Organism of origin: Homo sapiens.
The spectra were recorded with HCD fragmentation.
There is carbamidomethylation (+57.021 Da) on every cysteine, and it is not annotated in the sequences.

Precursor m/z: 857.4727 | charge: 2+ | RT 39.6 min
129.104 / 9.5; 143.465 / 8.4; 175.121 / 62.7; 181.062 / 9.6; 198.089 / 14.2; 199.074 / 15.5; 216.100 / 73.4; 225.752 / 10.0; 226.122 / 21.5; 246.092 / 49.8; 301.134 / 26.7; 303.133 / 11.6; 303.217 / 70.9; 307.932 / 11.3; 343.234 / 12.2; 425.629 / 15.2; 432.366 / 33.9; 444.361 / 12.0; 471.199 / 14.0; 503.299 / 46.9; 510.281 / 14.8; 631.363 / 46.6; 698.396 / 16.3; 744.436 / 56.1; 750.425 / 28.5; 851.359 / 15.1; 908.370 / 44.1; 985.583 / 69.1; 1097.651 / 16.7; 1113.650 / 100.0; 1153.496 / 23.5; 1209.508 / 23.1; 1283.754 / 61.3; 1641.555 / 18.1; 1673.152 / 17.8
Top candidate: SQSQGIQQLLQAEKR (confidence 99%)
PTMs: none | Elemental formula: C71H124N24O25 | Calculated monoisotopic mass: 1712.9169 Da | Bonds covered: 10 of 14
Fragment ions: 175.121 y1; 198.089 b2-H2O; 199.074 b2-NH3; 216.100 b2; 303.133 b3; 303.217 y2; 503.299 y4; 631.363 y5; 744.436 y6; 985.583 y8; 1113.650 y9; 1283.754 y11